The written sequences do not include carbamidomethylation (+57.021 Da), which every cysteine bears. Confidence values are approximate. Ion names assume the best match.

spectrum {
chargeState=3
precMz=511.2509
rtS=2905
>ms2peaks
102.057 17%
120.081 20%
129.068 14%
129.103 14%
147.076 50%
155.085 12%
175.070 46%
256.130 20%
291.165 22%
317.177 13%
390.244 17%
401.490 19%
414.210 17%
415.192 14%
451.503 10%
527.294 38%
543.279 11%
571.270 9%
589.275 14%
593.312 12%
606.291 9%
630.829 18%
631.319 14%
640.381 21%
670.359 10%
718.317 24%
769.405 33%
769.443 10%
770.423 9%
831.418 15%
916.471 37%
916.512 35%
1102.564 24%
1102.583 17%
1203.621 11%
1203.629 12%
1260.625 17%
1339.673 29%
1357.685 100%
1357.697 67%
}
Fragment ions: Imm-F 120.081, y1-18 129.103, a2 147.076, b2 175.070, internal PGT 256.130, y3 291.165, y5 527.294, y9-17^2+ 543.279, internal PGTWF 589.275, y10-18^2+ 593.312, y11^2+ 630.829, y6 640.381, internal PGTWFE 718.317, y8 916.471, y9 1102.564, y10 1203.621, y11 1260.625, y12-18 1339.673, y12 1357.685
Sequence: SSPGTWFEIHVGSK
Conf.: very strong, 99%
Chemical formula: C70H102N18O21; Mass error: -10.3 ppm; Share of listed intensity explained: 59%; Backbone bonds with an ion: 8 of 13

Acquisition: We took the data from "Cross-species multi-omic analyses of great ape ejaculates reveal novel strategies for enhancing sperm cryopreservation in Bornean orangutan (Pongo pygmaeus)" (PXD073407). The study's record names Pan troglodytes and Pongo pygmaeus. Ejaculates were centrifuged to separate seminal plasma from PBS-washed sperm. Proteins were run on 10% SDS-PAGE and each lane cut into 4 slices, then reduced, alkylated and digested with Lys-C/trypsin. Peptides were desalted and analysed by LC-MS/MS on an Orbitrap Fusion and searched against human SwissProt with Mascot. Sample details: material: seminal plasma. The peptides result from digestion with trypsin. Instrument | Orbitrap Fusion.